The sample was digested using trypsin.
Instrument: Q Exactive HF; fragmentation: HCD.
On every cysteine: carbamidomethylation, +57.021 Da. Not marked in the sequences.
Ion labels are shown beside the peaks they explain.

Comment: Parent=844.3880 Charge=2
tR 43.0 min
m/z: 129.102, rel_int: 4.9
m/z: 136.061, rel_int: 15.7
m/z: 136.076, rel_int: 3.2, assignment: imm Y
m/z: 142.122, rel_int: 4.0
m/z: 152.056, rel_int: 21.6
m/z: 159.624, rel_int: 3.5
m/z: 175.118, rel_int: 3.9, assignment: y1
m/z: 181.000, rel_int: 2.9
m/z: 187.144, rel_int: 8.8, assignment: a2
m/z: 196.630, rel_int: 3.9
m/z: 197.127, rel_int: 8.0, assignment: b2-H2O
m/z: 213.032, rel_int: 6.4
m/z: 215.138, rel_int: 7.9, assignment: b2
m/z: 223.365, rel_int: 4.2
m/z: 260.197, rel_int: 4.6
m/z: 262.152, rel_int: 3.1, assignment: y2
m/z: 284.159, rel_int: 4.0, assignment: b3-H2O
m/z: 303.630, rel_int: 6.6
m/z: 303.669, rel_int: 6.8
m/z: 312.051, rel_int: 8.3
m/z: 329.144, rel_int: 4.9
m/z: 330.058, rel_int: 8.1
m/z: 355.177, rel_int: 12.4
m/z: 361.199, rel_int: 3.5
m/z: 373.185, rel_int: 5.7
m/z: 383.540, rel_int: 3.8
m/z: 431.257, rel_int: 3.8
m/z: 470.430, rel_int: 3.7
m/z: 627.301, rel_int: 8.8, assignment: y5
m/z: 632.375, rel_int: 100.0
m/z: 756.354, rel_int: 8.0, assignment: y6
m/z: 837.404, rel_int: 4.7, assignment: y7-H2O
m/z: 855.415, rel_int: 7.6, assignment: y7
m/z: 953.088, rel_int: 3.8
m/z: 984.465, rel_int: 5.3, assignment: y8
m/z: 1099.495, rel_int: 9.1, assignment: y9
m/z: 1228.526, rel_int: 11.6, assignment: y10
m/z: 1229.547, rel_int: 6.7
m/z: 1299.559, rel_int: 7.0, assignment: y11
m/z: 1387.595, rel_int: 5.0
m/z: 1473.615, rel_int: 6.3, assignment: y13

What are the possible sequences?
LTSSAEDEVETTYSR (near certain)

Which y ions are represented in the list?
y1, y2, y5, y6, y7, y8, y9, y10, y11 and y13.

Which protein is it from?
Probable helicase with zinc finger domain (HELZ, P42694, Homo sapiens), residues 1561 to 1575.